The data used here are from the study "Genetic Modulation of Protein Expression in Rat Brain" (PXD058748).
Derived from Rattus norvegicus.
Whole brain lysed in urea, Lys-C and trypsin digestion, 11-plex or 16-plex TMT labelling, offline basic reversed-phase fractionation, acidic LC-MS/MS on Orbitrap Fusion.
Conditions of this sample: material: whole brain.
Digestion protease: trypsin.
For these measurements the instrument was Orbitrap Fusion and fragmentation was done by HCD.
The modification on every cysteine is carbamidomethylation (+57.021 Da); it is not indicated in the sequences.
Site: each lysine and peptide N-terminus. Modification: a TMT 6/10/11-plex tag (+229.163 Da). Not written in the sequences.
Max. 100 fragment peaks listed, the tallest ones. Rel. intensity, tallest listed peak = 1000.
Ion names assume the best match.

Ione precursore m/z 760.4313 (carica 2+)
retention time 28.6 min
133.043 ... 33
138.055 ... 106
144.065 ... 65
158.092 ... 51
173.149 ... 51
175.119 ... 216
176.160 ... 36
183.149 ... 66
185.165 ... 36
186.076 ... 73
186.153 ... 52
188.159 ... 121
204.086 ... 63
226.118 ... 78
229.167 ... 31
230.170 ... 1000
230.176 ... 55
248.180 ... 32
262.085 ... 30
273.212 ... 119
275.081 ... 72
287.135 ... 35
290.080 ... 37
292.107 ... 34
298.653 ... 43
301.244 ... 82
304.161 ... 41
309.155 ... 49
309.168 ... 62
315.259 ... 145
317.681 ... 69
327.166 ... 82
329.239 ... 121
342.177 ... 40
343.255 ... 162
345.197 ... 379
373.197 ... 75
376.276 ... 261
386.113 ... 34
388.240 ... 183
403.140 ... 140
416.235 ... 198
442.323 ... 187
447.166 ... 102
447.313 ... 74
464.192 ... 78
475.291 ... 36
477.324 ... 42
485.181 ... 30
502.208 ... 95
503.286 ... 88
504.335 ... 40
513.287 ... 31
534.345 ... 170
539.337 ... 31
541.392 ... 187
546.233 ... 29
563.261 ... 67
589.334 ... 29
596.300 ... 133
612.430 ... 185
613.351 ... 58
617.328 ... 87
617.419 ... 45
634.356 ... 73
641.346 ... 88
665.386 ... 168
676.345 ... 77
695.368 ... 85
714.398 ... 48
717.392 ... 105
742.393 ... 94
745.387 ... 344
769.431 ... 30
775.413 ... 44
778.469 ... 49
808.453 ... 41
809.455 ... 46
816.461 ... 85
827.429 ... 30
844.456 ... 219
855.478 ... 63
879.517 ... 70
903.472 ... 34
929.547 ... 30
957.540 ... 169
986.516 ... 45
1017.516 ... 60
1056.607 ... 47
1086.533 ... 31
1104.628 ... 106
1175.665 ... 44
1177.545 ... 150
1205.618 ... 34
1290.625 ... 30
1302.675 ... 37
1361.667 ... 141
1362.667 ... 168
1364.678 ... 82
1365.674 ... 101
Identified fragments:
* 376.28 = y1
* 447.31 = y2
* 534.35 = y3
* 665.39 = y4
* 778.47 = y5
* 879.52 = y6
* 1104.63 = y8
* 1175.67 = y9
* 345.20 = b1
* 416.24 = b2
* 513.29 = b3
* 641.35 = b4
* 742.39 = b5
* 855.48 = b6
* 986.52 = b7
* 388.24 = a2
* 613.35 = a4
* 714.40 = a5
* 309.16 = int PQT-18
* 327.17 = int PQT
* 230.17 = cleaved tag
Top candidate: DAPQTIMSAK
Estimated confidence: confident, 99%
Mods: only the fixed ones
Precursor error: -0.1 ppm
Intensity explained: 34%
Cleavages seen: 9 of 9
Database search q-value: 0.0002
Observed mass: 1518.848 Da
Order not fixed by the main ion series: none
Likely co-fragmented peptide: ICNQVLVCER [z=2] - y1 175.12, y2 304.16, y3 464.19, b2 503.29, y4 563.26, b3 617.33, y5 676.35, b4 745.39, y6 775.41, b5 844.46, y7 903.47, b6 957.54, y8 1017.52, b7 1056.61, y9 1177.55